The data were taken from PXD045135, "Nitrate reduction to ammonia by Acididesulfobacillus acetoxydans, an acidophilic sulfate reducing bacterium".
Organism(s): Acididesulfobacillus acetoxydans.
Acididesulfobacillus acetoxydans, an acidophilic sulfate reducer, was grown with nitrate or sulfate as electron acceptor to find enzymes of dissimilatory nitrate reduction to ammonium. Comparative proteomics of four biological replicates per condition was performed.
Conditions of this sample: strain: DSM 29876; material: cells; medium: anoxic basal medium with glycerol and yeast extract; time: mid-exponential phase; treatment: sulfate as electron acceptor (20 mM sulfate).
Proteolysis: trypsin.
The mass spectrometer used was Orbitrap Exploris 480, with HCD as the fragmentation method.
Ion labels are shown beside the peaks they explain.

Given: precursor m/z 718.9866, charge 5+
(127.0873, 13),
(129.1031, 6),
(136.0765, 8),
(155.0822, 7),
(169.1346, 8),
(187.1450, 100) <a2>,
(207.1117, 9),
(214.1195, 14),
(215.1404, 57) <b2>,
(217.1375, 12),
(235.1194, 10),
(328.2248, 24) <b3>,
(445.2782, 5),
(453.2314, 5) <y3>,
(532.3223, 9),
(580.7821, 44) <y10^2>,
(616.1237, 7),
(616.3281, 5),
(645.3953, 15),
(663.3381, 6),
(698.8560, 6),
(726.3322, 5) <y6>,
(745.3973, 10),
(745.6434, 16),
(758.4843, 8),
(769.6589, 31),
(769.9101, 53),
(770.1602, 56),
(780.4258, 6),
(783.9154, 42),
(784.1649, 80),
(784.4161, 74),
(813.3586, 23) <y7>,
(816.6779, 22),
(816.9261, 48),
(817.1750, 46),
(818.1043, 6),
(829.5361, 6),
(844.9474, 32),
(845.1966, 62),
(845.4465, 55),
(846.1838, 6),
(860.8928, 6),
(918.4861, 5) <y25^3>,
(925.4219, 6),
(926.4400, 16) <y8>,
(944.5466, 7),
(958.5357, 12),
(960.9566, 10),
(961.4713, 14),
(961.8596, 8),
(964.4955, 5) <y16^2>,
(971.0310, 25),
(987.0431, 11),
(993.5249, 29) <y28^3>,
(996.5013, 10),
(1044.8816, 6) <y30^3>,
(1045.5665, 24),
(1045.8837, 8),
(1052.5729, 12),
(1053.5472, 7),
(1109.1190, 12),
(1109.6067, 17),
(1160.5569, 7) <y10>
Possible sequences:
#1 TILMGPPGAGKGTQAAVLVDRFHIPHISTGDMFR (confidence 90%)
Modifications: none | Formula: C160H256N46O44S2 | Theoretical neutral mass: 3589.8650 Da | Precursor mass error: +8.8 ppm | Matched intensity: 25% | Cleavages seen: 11 of 33 | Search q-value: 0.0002 | Protein: Adenylate kinase (adk, A0A8S0WEI5) | Position in protein: 3-36 | Neutral mass: 3589.897 Da
Further peaks fit a co-eluting peptide: VNPDRPMSVLTDAILSGQLK (3+), giving b2 214.1195, y4 445.2782, y6 645.3953, y7 758.4843, y9 944.5466, b9 996.5013